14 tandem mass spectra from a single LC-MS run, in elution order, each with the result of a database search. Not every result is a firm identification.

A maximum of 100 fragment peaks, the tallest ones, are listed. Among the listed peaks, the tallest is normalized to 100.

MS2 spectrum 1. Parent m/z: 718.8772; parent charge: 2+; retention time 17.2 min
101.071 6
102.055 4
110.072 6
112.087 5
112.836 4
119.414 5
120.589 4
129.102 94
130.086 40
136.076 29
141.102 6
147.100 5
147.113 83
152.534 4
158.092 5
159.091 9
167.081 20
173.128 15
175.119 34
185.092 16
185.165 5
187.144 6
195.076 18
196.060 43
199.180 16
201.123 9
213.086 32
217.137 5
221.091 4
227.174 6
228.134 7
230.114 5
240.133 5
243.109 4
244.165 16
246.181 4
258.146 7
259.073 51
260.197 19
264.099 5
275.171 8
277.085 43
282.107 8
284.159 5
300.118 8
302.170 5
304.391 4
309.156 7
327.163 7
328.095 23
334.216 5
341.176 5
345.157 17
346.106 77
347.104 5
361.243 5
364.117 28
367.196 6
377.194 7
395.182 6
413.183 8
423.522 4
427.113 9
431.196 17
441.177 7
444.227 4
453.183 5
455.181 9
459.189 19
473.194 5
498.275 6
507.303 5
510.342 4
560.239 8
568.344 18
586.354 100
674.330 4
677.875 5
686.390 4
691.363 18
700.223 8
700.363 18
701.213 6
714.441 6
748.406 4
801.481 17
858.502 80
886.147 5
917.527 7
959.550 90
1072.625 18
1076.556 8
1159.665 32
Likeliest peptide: EM[Oxidation]SLTGSKPGATIK selected as M+1
Assignment confidence: secure, 99%
Not ruled out: n/a
Molecular formula: C60H106N16O22S | Monoisotopic mass: 1434.7388 Da | From protein: Phosphoribulokinase (PCOR1329_LOCUS57374, A0ABN9VHB7) | Position in protein: 376-389 | Order not fixed by the main ion series: E1-M2, P9-A11
Fragment annotation: 147.113 y1, 260.197 y2, 361.243 y3, 586.354 y6, 714.441 y7, 801.481 y8, 858.502 y9, 959.550 y10, 1072.625 y11, 1159.665 y12, 277.085 b2, 364.117 b3, 129.102 y1-H2O, 130.086 y1-NH3, 568.344 y6-H2O, 213.086 b2-CH4SO, 259.073 b2-H2O, 300.118 b3-CH4SO, 346.106 b3-H2O, 459.189 b4-H2O, 560.239 b5-H2O, 102.055 a1, 173.128 SL-CO internal, 201.123 SL internal, 230.114 GAT internal, 284.159 SLT-H2O internal, 302.170 SLT internal, 327.163 PGAT internal

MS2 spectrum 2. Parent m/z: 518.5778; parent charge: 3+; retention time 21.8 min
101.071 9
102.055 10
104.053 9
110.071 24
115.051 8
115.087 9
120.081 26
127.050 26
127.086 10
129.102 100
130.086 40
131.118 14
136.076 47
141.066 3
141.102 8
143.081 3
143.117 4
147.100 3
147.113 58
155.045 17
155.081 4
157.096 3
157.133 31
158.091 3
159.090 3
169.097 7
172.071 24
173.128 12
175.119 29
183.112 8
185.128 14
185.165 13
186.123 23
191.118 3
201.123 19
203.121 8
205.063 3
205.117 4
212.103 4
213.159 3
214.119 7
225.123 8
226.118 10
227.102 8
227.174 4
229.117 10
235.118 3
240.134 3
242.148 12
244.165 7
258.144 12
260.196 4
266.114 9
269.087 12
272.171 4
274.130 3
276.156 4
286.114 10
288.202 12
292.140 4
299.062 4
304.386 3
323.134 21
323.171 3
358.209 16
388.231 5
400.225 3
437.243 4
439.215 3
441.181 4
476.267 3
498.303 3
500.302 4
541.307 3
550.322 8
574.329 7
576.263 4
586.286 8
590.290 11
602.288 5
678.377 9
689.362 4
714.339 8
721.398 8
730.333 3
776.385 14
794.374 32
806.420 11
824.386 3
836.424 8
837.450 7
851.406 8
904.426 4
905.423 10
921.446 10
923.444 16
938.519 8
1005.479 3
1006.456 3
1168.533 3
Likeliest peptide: GNNVYGPHQFYEK selected as M+1
Assignment confidence: secure, 99%
Not ruled out: n/a
Molecular formula: C71H97N19O21 | Monoisotopic mass: 1551.7106 Da | From protein: NAD-dependent epimerase/dehydratase domain-containing protein (PCOR1329_LOCUS19540, A0ABN9RCG3) | Position in protein: 69-81 | Order not fixed by the main ion series: G1-N2, G6-P7
Fragment annotation: 147.113 y1, 276.156 y2, 439.215 y3, 586.286 y4, 714.339 y5, 851.406 y6, 1005.479 y8, 1168.533 y9, 172.071 b2, 286.114 b3, 129.102 y1-H2O, 130.086 y1-NH3, 258.144 y2-H2O, 576.263 y9-NH3^2, 155.045 b2-NH3, 269.087 b3-NH3, 292.140 GPH internal, 101.071 imm Q, 102.055 imm E, 110.071 imm H, 120.081 imm F, 136.076 imm Y

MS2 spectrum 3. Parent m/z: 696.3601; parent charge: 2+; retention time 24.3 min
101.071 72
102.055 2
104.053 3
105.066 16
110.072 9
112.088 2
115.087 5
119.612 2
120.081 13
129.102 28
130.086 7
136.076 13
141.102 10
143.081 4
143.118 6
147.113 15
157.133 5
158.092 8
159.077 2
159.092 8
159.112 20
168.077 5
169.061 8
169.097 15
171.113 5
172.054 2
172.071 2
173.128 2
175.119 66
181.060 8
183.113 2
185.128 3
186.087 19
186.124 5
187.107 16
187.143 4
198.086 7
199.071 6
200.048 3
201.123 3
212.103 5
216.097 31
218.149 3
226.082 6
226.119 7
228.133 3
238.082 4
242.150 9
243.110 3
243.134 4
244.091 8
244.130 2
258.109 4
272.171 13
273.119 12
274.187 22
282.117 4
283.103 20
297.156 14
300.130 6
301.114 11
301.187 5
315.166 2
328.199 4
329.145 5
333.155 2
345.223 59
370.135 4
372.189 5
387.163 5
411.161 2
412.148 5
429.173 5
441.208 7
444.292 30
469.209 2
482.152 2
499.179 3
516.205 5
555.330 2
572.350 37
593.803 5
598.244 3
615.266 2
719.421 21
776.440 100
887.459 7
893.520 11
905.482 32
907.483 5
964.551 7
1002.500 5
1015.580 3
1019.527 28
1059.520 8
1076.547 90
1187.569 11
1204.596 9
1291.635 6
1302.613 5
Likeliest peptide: VSQGNEGFQVAVR selected as M+1
Assignment confidence: secure, 99%
Not ruled out: n/a
Molecular formula: C59H95N19O20 | Monoisotopic mass: 1389.7001 Da | Order not fixed by the main ion series: none
Fragment annotation: 175.119 y1, 274.187 y2, 345.223 y3, 444.292 y4, 572.350 y5, 719.421 y6, 776.440 y7, 905.482 y8, 1019.527 y9, 1076.547 y10, 1204.596 y11, 1291.635 y12, 187.107 b2, 315.166 b3, 372.189 b4, 615.266 b6, 158.092 y1-NH3, 328.199 y3-NH3, 1002.500 y9-NH3, 1059.520 y10-NH3, 1187.569 y11-NH3, 593.803 y11-H2O^2, 169.097 b2-H2O, 297.156 b3-H2O, 598.244 b6-NH3, 159.112 a2, 143.118 VA-CO internal, 171.113 VA internal, 172.071 GN internal, 186.087 QG internal, 198.086 SQ-H2O internal, 216.097 SQ internal, 226.082 NE-H2O internal, 228.133 QV internal, 244.091 NE internal, 273.119 SQG internal, 283.103 GNE-H2O internal, 300.130 QGN internal, 301.114 GNE internal, 333.155 GFQ internal, 387.163 SQGN internal, 429.173 QGNE internal, 101.071 imm Q, 102.055 imm E, 112.088 imm R-NH3, 120.081 imm F

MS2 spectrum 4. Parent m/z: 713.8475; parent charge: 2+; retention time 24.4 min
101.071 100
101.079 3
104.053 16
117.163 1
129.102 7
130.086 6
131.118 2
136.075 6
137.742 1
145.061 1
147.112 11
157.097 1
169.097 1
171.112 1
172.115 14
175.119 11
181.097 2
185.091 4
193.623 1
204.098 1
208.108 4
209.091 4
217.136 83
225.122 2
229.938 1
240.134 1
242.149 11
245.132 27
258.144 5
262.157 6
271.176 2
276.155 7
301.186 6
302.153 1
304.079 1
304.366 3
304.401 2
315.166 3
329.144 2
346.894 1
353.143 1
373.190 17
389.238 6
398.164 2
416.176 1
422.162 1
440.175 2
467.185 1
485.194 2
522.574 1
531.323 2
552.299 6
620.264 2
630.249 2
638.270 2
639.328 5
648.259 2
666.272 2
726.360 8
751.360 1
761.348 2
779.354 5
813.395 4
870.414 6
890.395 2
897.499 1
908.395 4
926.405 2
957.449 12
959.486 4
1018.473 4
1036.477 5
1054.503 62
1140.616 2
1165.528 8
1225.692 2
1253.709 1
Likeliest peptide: MLQPSGSSSYLEK
Assignment confidence: secure, 99%
Not ruled out: n/a
Molecular formula: C61H99N15O22S | Monoisotopic mass: 1425.6810 Da | Precursor error: -0.4 ppm | Peptide ends: one end was not made by the enzyme | Order not fixed by the main ion series: M1-L2
Fragment annotation: 147.112 y1, 276.155 y2, 389.238 y3, 552.299 y4, 639.328 y5, 726.360 y6, 813.395 y7, 870.414 y8, 957.449 y9, 1054.503 y10, 245.132 b2, 373.190 b3, 129.102 y1-H2O, 130.086 y1-NH3, 258.144 y2-H2O, 1165.528 y11-NH3, 217.136 a2, 145.061 SG internal, 157.097 PS-CO internal, 185.091 PS internal, 242.149 LQ internal, 329.144 PSGS internal, 416.176 PSGSS internal, 101.071 imm Q, 104.053 imm M, 136.075 imm Y

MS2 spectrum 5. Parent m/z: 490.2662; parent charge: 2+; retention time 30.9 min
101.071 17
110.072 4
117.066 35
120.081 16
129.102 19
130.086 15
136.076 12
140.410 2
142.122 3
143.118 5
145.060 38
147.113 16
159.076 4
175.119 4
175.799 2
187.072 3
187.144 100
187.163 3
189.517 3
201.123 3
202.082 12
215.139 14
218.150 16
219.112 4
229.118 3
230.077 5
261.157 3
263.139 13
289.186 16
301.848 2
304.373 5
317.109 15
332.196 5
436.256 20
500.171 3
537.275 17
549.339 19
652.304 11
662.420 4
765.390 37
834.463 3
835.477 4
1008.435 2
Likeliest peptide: SGGDILFAAK selected as M+1
Assignment confidence: secure, 99%
Not ruled out: n/a
Molecular formula: C44H71N11O14 | Monoisotopic mass: 977.5182 Da | From protein: Opine dehydrogenase domain-containing protein (PCOR1329_LOCUS15745, A0ABN9QYK9) | Position in protein: 5-14 | Order not fixed by the main ion series: S1-G2
Fragment annotation: 147.113 y1, 218.150 y2, 289.186 y3, 436.256 y4, 549.339 y5, 662.420 y6, 834.463 y8, 145.060 b2, 202.082 b3, 317.109 b4, 129.102 y1-H2O, 130.086 y1-NH3, 201.123 y2-NH3, 117.066 a2, 219.112 FA internal, 229.118 DI internal, 230.077 GGD internal, 261.157 LF internal, 332.196 LFA internal, 120.081 imm F

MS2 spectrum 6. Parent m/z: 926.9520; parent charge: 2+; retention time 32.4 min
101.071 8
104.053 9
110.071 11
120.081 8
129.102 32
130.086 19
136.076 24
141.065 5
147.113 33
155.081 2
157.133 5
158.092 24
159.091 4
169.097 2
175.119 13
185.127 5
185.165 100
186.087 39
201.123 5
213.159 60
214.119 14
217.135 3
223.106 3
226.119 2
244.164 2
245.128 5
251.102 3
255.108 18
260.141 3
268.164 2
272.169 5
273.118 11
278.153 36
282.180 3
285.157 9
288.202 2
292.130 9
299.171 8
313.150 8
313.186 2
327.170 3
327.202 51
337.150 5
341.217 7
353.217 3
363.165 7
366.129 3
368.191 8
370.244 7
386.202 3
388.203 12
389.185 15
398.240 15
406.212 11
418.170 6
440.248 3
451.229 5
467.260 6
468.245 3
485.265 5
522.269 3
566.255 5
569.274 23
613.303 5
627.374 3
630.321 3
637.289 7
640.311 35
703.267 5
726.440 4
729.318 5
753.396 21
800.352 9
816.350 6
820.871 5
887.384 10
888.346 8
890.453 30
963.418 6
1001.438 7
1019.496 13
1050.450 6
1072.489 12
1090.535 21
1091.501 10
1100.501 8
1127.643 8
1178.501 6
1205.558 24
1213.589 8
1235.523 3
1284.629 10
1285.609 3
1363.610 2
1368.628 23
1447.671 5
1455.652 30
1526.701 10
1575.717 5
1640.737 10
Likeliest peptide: LVNASYDAEHLAYQMK
Assignment confidence: favoured, 75%
Not ruled out: n/a
Fragment annotation: 147.113 y1, 278.153 y2, 406.212 y3, 569.274 y4, 640.311 y5, 753.396 y6, 890.453 y7, 1019.496 y8, 1090.535 y9, 1205.558 y10, 1368.628 y11, 1455.652 y12, 1526.701 y13, 1640.737 y14, 820.871 y14^2, 213.159 b2, 327.202 b3, 398.240 b4, 1100.501 b10, 1213.589 b11, 1284.629 b12, 1447.671 b13, 129.102 y1-H2O, 130.086 y1-NH3, 260.141 y2-H2O, 388.203 y3-H2O, 389.185 y3-NH3, 467.260 b5-H2O, 468.245 b5-NH3, 630.321 b6-H2O, 185.165 a2, 370.244 a4, 157.133 LA-CO internal, 158.092 NA-CO internal, 185.127 LA internal, 186.087 NA internal, 214.119 VN internal, 223.106 SY-CO internal, 251.102 SY internal, 255.108 NAS-H2O internal, 273.118 NAS internal, 285.157 VNA internal, 292.130 YQ internal, 363.165 AYQ internal, 366.129 SYD internal, 451.229 AEHL internal, 101.071 imm Q, 104.053 imm M, 110.071 imm H, 136.076 imm Y

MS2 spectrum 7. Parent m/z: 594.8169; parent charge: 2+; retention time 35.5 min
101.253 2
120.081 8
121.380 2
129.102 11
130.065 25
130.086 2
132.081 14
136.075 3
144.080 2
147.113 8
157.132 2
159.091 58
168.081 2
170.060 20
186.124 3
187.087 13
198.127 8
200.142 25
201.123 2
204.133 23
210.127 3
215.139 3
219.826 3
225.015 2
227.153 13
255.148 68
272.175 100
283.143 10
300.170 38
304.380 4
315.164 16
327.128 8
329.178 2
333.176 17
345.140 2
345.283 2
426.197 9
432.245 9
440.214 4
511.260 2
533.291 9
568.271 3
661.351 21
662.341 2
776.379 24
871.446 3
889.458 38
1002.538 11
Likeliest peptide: unassigned

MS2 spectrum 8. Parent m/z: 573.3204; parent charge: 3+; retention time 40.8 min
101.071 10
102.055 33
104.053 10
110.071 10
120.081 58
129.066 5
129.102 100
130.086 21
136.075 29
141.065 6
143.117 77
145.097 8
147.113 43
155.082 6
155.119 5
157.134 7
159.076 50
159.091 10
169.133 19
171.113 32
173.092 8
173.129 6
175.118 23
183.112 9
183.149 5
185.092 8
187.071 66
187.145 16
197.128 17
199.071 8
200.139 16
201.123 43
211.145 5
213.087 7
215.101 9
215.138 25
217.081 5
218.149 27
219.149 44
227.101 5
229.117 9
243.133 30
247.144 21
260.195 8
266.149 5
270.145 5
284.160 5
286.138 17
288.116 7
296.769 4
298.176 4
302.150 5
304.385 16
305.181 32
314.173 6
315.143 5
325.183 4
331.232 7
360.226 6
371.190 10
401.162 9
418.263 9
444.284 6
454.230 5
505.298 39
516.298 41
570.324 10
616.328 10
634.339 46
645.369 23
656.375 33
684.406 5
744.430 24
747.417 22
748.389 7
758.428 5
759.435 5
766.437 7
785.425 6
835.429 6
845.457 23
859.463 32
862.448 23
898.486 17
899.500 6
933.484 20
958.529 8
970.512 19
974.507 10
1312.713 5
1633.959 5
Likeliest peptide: AKIEQLTADIESLSAK selected as M+1
Assignment confidence: secure, 99%
Not ruled out: n/a
Molecular formula: C74H129N19O27 | Monoisotopic mass: 1715.9305 Da | From protein: Uncharacterized protein (PCOR1329_LOCUS36210, A0ABN9T7N3) | Position in protein: 96-111 | Order not fixed by the main ion series: A1-K2, I3-Q5, L6-T7
Fragment annotation: 147.113 y1, 218.149 y2, 305.181 y3, 418.263 y4, 505.298 y5, 634.339 y6, 747.417 y7, 862.448 y8, 933.484 y9, 200.139 b2, 570.324 b5, 970.512 b9, 129.102 y1-H2O, 130.086 y1-NH3, 201.123 y2-NH3, 616.328 y6-H2O, 183.112 b2-NH3, 766.437 b7-H2O, 288.116 TAD internal, 371.190 IEQ internal, 101.071 imm Q, 102.055 imm E

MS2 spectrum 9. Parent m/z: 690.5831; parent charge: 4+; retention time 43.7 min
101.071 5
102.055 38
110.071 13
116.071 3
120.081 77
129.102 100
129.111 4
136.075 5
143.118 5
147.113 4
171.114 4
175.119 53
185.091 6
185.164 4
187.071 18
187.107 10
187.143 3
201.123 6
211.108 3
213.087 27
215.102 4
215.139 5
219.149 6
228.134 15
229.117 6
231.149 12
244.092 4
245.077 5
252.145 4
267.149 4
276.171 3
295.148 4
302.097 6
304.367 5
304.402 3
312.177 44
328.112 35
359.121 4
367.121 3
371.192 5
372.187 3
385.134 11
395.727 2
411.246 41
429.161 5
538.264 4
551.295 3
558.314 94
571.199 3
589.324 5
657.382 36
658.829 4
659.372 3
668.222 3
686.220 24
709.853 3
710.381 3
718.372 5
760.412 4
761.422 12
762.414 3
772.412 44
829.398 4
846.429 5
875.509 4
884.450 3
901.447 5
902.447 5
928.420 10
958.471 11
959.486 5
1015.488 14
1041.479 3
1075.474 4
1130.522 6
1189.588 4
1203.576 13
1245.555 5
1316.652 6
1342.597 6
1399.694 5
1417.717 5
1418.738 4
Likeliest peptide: no reliable match

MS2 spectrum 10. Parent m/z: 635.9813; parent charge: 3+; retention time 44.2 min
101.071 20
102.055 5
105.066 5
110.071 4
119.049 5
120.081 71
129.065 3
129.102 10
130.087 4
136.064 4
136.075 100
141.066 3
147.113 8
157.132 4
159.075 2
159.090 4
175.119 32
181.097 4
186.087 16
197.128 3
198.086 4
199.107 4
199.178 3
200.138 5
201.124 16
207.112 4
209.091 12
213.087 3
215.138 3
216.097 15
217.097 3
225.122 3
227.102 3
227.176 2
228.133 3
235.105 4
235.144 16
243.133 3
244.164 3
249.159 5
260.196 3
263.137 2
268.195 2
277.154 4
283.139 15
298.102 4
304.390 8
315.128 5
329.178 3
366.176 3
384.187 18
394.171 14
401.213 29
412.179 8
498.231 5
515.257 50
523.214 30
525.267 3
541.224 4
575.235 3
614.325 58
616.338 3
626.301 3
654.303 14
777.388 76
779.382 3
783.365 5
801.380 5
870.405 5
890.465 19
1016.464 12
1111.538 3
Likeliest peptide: Q[Deamidated]PGQELFSQLYVNPER
Assignment confidence: favoured, 70%
Not ruled out: QPGQ[Deamidated]ELFSQLYVNPER (outside chance, 30%)
The doubt is over which residue is modified.
From protein: Uncharacterized protein (PCOR1329_LOCUS34230, A0ABN9T029) | Position in protein: 244-259
Fragment annotation for the first candidate: 175.119 y1, 401.213 y3, 515.257 y4, 614.325 y5, 777.388 y6, 890.465 y7, 227.102 b2, 412.179 b4, 541.224 b5, 654.303 b6, 801.380 b7, 1016.464 b9, 384.187 y3-NH3, 498.231 y4-NH3, 209.091 b2-H2O, 394.171 b4-H2O, 523.214 b5-H2O, 783.365 b7-H2O, 870.405 b8-H2O, 1111.538 b10-H2O, 102.055 a1, 199.107 a2, 186.087 GQ internal, 198.086 SQ-H2O internal, 207.112 FS-CO internal, 215.138 EL-CO internal, 216.097 SQ internal, 217.097 FS-H2O internal, 225.122 EL-H2O internal, 235.105 FS internal, 235.144 YV-CO internal, 243.133 EL internal, 249.159 LY-CO internal, 263.137 YV internal, 277.154 LY internal, 283.139 PGQ internal, 315.128 GQE internal, 525.267 PGQEL internal, 101.071 imm Q, 120.081 imm F, 136.075 imm Y

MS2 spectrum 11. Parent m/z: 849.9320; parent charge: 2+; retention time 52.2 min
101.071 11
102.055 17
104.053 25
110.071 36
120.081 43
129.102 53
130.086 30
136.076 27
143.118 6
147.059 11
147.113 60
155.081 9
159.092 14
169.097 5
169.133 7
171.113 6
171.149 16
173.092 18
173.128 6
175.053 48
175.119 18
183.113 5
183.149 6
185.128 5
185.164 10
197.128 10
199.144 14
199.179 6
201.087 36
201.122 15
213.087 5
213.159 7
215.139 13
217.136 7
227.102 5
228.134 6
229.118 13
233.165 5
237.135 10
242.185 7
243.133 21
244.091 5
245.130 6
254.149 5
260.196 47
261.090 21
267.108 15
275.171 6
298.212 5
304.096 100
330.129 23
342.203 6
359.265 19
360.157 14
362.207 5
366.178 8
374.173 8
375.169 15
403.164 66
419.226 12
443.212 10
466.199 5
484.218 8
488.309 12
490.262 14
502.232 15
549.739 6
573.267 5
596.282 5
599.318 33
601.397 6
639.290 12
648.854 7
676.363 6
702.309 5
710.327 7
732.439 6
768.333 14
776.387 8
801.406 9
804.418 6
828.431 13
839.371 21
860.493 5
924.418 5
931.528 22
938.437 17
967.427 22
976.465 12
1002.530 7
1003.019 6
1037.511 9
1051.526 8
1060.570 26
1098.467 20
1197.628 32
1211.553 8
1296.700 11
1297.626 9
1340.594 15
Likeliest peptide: [Carbamyl]-MEVVHEAQMLEVLK
Assignment confidence: probable, 90%
Not ruled out: n/a
Molecular formula: C73H123N19O23S2 | Monoisotopic mass: 1697.8481 Da | Precursor error: +0.8 ppm | From protein: Phosphoglycerate dehydrogenase (PCOR1329_LOCUS42855, A0ABN9TVY6) | Position in protein: 232-245 | Order not fixed by the main ion series: none
Fragment annotation: 147.113 y1, 260.196 y2, 359.265 y3, 488.309 y4, 601.397 y5, 860.493 y7, 931.528 y8, 1060.570 y9, 1197.628 y10, 599.318 y10^2, 1296.700 y11, 648.854 y11^2, 175.053 b1, 304.096 b2, 403.164 b3, 502.232 b4, 639.290 b5, 768.333 b6, 839.371 b7, 967.427 b8, 484.218 b8^2, 1098.467 b9, 549.739 b9^2, 1211.553 b10, 1340.594 b11, 129.102 y1-H2O, 130.086 y1-NH3, 242.185 y2-H2O, 147.059 a1, 375.169 a3, 171.149 VV-CO internal, 173.092 EA-CO internal, 185.164 VL-CO internal, 199.144 VV internal, 201.087 EA internal, 201.122 EV-CO internal, 213.159 VL internal, 215.139 LE-CO internal, 217.136 ML-CO internal, 229.118 EV internal, 237.135 VH internal, 243.133 LE internal, 245.130 ML internal, 267.108 HE internal, 342.203 LEV internal, 366.178 VHE internal, 374.173 MLE internal, 101.071 imm Q, 102.055 imm E, 104.053 imm M, 110.071 imm H

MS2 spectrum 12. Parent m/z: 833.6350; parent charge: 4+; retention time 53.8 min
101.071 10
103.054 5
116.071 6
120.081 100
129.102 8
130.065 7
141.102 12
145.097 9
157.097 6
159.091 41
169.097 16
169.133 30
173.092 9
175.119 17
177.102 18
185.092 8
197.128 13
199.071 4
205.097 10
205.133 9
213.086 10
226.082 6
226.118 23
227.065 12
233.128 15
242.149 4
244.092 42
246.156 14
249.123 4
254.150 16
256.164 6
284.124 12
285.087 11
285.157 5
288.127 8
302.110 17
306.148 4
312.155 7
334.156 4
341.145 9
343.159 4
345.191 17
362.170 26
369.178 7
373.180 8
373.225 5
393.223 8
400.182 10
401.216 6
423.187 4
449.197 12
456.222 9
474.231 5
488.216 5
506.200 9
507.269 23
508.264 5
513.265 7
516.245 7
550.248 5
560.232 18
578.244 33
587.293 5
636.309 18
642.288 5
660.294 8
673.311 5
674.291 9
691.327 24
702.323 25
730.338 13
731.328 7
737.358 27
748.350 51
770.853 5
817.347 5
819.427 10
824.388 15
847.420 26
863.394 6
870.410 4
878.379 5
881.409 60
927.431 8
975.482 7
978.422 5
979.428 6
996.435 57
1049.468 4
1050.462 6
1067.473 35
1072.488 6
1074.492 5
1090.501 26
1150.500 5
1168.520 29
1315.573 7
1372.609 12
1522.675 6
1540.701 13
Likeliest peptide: AFE[Methyl]SELGVQDPVGFWDPAGFTADGSTENFAR
Assignment confidence: uncertain, 50%
Not ruled out: n/a
Fragment annotation: 175.119 y1, 246.156 y2, 393.223 y3, 507.269 y4, 636.309 y5, 737.358 y6, 369.178 y6^2, 824.388 y7, 881.409 y8, 996.435 y9, 1067.473 y10, 1168.520 y11, 1372.609 y13, 1540.701 y15, 770.853 y15^2, 362.170 b3, 449.197 b4, 578.244 b5, 691.327 b6, 748.350 b7, 847.420 b8, 975.482 b9, 1090.501 b10, 863.394 y8-H2O, 978.422 y9-H2O, 1049.468 y10-H2O, 1150.500 y11-H2O, 1522.675 y15-H2O, 560.232 b5-H2O, 673.311 b6-H2O, 730.338 b7-H2O, 1072.488 b10-H2O, 550.248 a5, 819.427 a8, 129.102 GV-CO internal, 141.102 PA-CO internal, 145.097 TA-CO internal, 157.097 GV internal, 169.097 PA internal, 169.133 PV-CO internal, 173.092 TA internal, 177.102 GF-CO internal, 185.092 DP-CO internal, 197.128 PV internal, 205.097 GF internal, 213.086 DP internal, 226.118 PAG internal, 244.092 QD internal, 249.123 FT internal, 254.150 PVG internal, 284.124 DPA internal, 285.157 GVQ internal, 302.110 WD internal, 312.155 DPV internal, 334.156 FW internal, 341.145 QDP internal, 343.159 VQD internal, 400.182 GVQD internal, 401.216 PVGF internal, 474.231 PAGFT internal, 506.200 GFWD internal, 587.293 PVGFW internal, 702.323 PVGFWD internal, 101.071 imm Q, 120.081 imm F, 159.091 imm W, 979.428 y9-H2O 13C

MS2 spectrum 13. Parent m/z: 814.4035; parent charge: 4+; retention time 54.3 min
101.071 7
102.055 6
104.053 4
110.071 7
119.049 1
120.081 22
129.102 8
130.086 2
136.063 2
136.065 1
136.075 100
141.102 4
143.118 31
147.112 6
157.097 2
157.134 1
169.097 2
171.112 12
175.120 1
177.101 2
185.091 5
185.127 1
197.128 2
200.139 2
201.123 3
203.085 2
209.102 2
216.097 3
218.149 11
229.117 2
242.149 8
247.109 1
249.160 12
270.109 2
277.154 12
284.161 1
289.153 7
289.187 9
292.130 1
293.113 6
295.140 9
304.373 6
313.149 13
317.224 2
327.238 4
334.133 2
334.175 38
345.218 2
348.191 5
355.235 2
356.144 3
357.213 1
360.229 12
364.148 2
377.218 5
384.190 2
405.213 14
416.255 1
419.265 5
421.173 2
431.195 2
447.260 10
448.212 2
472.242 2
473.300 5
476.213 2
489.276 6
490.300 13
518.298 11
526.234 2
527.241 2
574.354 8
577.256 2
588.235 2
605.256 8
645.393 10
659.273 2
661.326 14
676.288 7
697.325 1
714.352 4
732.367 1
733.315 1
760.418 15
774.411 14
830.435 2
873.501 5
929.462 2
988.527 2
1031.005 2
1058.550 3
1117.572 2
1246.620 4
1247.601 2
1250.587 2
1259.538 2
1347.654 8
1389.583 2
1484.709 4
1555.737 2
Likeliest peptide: GIYLAPSQYEAGFTSLAHTEEDIDATIAAAK selected as M+1
Assignment confidence: secure, 99%
Not ruled out: n/a
Molecular formula: C145H221N35O50 | Monoisotopic mass: 3252.5827 Da | From protein: glutamate-1-semialdehyde 2,1-aminomutase (PCOR1329_LOCUS13405, A0ABN9QQ86) | Position in protein: 481-511 | Order not fixed by the main ion series: G1-I2, P6-Q8, Y9-A11, F13-L16
Fragment annotation: 147.112 y1, 218.149 y2, 289.187 y3, 360.229 y4, 473.300 y5, 574.354 y6, 645.393 y7, 760.418 y8, 873.501 y9, 988.527 y10, 1117.572 y11, 1246.620 y12, 1347.654 y13, 1484.709 y14, 1555.737 y15, 1031.005 y20^2, 171.112 b2, 334.175 b3, 447.260 b4, 518.298 b5, 830.435 b8, 1250.587 b12, 1247.601 b23^2, 129.102 y1-H2O, 130.086 y1-NH3, 200.139 y2-H2O, 201.123 y2-NH3, 143.118 a2, 419.265 a4, 490.300 a5, 141.102 AP-CO internal, 157.097 PS-CO internal, 157.134 LA-CO internal, 169.097 AP internal, 185.091 PS internal, 185.127 LA internal, 209.102 AH internal, 216.097 SQ internal, 229.117 DI internal, 249.160 IY-CO internal, 277.154 IY internal, 292.130 QY internal, 293.113 YE internal, 295.140 PSQ-H2O internal, 313.149 PSQ internal, 348.191 YLA internal, 357.213 ATIA internal, 364.148 YEA internal, 421.173 QYE internal, 476.213 PSQY internal, 605.256 PSQYE internal, 676.288 PSQYEA internal, 101.071 imm Q, 102.055 imm E, 110.071 imm H, 120.081 imm F, 136.075 imm Y

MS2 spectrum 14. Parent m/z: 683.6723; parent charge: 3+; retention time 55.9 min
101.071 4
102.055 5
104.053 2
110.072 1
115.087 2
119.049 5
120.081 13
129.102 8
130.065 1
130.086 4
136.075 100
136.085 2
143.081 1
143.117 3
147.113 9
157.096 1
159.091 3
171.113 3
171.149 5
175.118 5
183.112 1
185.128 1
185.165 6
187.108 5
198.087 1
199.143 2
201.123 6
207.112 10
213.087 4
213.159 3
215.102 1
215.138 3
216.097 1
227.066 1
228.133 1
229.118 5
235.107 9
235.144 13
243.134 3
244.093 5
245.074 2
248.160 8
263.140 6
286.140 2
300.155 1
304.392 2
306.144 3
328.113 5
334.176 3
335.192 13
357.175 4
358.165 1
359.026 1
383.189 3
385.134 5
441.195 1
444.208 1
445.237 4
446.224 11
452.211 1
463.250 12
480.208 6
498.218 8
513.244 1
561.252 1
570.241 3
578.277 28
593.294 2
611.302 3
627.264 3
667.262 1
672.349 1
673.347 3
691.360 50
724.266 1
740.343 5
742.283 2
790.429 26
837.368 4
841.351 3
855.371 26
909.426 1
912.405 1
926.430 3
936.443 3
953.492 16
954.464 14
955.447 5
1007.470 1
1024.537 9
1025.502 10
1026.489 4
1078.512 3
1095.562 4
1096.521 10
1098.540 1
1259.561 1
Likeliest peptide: no confident match

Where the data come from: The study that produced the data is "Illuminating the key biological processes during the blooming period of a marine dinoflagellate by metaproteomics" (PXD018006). Sample origin: Prorocentrum donghaiense. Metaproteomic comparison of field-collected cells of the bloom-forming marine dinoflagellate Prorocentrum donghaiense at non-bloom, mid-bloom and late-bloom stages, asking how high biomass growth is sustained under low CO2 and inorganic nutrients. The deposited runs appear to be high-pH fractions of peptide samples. The sample: material: cells (field phytoplankton); setting: coastal sea, dinoflagellate bloom area; extract: tryptic peptides, high-pH reversed-phase fraction. Proteins were proteolysed with trypsin. The peptide ions were fragmented by HCD; the mass spectrometer was Q Exactive HF.